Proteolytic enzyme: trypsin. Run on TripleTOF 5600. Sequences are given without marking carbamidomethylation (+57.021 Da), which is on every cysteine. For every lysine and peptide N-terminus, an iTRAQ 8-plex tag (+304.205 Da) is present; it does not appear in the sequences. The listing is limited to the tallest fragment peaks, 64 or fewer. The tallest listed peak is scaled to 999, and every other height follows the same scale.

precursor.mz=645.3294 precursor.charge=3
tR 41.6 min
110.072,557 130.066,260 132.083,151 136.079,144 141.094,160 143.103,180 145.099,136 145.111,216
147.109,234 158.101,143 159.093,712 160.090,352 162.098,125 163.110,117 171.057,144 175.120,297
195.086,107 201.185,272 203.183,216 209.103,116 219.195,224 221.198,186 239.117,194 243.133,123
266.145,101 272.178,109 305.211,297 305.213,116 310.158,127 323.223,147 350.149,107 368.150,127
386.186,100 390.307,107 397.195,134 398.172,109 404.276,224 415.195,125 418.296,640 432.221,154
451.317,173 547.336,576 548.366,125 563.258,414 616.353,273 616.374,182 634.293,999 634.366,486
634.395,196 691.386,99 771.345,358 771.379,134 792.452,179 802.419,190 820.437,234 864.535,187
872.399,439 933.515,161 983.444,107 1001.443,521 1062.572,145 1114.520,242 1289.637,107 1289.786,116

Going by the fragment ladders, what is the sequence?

Converting the precursor at m/z 645.3294 (3+) to neutral mass gives 1932.966 Da.

Series: y; read from: C-terminus; start: water plus a proton (19.018):
y1 175.120: +156.102 = R
y3 432.221: +257.101 = possibly A + W, or C(+57.02) + P, or E + Q (order not shown)
y4 563.258: +131.037 = M
y5 634.293: +71.035 = A
y6 771.345: +137.052 = H
y7 872.399: +101.054 = T
y8 1001.443: +129.044 = E
y9 1114.520: +113.077 = L/I
Gap between the last y ion and the whole peptide (MH+): 819.45 = residues not identified by this step

Starting from a proton (1.007), the b series reads from the N-terminus:
b1 418.296: +417.289 = L/I with the terminal +304.21
b2 547.336: +129.040 = E
b3 634.366: +87.030 = S
b4 820.437: +186.071 = W
b5 933.515: +113.078 = L/I
b6 1062.572: +129.057 = E

Together the steps give LESWLETHAM[257.101 Da]R, with each open stretch written as its mass. Leu and Ile weigh the same, so both are written L.

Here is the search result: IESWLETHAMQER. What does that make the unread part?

257.101 = QE (calculated 257.101)
Its calculated mass is 1932.967 Da, and the precursor gives 1932.966.

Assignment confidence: very likely, 90%
Assigned peaks: 110.072 -> immonium H, 159.093 -> immonium W, 175.120 -> y1, 209.103 -> internal HA, 243.133 -> internal LE, 305.211 -> tag ion, 386.186 -> y6++, 390.307 -> a1, 415.195 -> y3-NH3, 418.296 -> b1, 432.221 -> y3, 547.336 -> b2, 563.258 -> y4, 616.353 -> b3-H2O, 634.293 -> y5, 634.366 -> b3, 771.345 -> y6, 792.452 -> a4, 820.437 -> b4, 872.399 -> y7, 933.515 -> b5, 983.444 -> y8-H2O, 1001.443 -> y8, 1062.572 -> b6, 1114.520 -> y9